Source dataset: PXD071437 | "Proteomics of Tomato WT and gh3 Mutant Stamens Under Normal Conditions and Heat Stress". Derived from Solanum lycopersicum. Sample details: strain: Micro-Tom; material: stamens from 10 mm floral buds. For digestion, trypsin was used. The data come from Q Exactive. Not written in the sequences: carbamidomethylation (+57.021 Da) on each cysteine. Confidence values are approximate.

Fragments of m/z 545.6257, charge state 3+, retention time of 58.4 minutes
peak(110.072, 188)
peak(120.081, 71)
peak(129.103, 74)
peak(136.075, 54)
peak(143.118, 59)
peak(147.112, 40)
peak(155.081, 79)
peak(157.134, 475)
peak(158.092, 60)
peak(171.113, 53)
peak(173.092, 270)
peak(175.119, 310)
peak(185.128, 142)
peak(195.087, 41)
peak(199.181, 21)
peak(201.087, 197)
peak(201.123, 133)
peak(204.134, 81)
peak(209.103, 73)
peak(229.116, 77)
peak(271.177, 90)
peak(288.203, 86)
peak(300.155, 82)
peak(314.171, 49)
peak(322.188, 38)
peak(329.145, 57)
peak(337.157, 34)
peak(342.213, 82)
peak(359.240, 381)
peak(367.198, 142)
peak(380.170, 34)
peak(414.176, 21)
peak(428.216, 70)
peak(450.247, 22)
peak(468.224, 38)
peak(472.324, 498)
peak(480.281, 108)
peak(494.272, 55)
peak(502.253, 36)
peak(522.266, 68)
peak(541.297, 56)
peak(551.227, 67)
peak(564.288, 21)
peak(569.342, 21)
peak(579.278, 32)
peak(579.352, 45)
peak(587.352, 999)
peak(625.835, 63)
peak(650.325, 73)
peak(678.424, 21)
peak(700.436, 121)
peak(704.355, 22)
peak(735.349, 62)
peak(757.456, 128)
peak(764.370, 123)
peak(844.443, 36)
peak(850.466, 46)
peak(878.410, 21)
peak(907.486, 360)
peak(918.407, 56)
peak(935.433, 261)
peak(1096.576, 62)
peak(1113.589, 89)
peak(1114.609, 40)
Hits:
1. AELAHGANNGLDIALR: 99%
Molecular formula: C69H115N23O23; Calculated mass: 1633.8536 Da; Error: +1.0 ppm; Intensity explained: 69%; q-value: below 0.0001; Measured neutral mass: 1633.855 Da; Order taken from the database: A1-E2, G6-A7
Marked peaks: 175.12 -> y1 +R, 288.20 -> y2 +L, 359.24 -> y3 +A, 472.32 -> y4 +I, 587.35 -> y5 +D, 700.44 -> y6 +L, 757.46 -> y7 +G, 625.84 -> y12(2+), 201.09 -> b2 +AE, 314.17 -> b3 +L, 522.27 -> b5 +AH, 650.33 -> b7 +GA, 764.37 -> b8 +N, 878.41 -> b9 +N, 935.43 -> b10 +G, 468.22 -> b10(2+), 158.09 -> y1-NH3, 271.18 -> y2-NH3, 342.21 -> y3-NH3, 569.34 -> y5-H2O, 1096.58 -> y11-NH3, 367.20 -> b4-H2O, 918.41 -> b10-NH3, 173.09 -> a2, 494.27 -> a5, 143.12 -> int GL-CO, 171.11 -> int GL, 195.09 -> int HG, 201.12 -> int LD-CO, 209.10 -> int AH, 229.12 -> int LD, 300.16 -> int DIA, 322.19 -> int LAH, 380.17 -> int HGAN, 110.07 -> imm(H)
Probable co-eluting peptide: ALGGDVVLYGK, charge 2, m/z 546.31; its peaks: 147.11 -> y1, 185.13 -> b2, 204.13 -> y2, 480.28 -> y4, 579.35 -> y5, 850.47 -> y8, 907.49 -> y9